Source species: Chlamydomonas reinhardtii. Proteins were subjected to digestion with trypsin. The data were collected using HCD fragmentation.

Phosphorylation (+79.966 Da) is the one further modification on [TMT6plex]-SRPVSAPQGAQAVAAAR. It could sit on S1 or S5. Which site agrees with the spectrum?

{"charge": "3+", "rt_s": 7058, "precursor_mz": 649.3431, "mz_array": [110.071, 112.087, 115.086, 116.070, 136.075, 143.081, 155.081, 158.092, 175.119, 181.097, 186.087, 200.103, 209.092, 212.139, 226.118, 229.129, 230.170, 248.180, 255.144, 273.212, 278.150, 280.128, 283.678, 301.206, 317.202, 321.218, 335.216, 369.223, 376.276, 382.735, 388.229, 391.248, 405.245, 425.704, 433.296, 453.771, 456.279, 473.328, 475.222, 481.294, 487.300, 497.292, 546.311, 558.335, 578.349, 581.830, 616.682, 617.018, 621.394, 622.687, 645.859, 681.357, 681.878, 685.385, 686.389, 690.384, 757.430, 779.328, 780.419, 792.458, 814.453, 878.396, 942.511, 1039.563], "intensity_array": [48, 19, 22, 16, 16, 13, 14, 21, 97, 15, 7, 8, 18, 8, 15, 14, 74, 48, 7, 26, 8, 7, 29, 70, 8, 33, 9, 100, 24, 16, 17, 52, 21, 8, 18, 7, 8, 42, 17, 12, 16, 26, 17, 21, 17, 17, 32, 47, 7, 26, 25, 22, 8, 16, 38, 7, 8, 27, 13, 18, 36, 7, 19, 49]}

Localized to S5: [TMT6plex]-SRPVS[Phospho]APQGAQAVAAAR. A fit to b1 at 317.202 and b4 2+ at 335.216 is obtained with S5 and not with S1.

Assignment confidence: firm
Marked peaks: y1 175.119, y4 388.229, y5 487.300, y6 558.335, y7 686.389, y8 757.430, y9 814.453, y10 942.511, y11 1039.563, b1 317.202, b4 2+ 335.216, y1-NH3 158.092, y2-NH3 229.129, b2-NH3 456.279, b6-H3PO4 2+ 405.245, b7-H3PO4 2+ 453.771, b9-H3PO4 2+ 546.311, b10-H3PO4 2+ 581.830, b11-H3PO4 2+ 645.859, p-H3PO4 3+ 616.682, Imm-R-NH3 112.087, cleaved tag 230.170, p-H3PO4 3+ 13C 617.018